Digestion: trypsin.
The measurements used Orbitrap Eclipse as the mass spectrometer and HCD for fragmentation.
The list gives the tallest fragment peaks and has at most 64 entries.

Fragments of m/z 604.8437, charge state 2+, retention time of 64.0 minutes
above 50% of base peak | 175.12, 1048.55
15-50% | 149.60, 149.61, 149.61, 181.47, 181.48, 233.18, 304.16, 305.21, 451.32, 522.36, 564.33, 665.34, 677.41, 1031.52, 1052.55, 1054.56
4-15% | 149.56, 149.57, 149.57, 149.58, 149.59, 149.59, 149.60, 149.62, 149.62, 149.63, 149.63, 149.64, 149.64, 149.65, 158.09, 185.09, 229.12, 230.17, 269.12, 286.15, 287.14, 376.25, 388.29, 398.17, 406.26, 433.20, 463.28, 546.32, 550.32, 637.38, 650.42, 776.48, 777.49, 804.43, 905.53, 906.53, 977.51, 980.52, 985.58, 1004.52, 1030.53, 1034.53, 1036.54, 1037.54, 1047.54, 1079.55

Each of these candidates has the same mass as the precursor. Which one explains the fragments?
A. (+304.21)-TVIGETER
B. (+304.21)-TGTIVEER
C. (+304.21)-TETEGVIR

Chosen: B ((+304.21)-TGTIVEER).

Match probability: 99%
Peak identities: [(175.12, "y1"), (304.16, "y2"), (433.20, "y3"), (406.26, "b1"), (463.28, "b2"), (564.33, "b3"), (677.41, "b4"), (776.48, "b5"), (905.53, "b6"), (158.09, "y1-NH3"), (286.15, "y2-H2O"), (287.14, "y2-NH3"), (546.32, "b3-H2O"), (305.21, "cleaved tag")]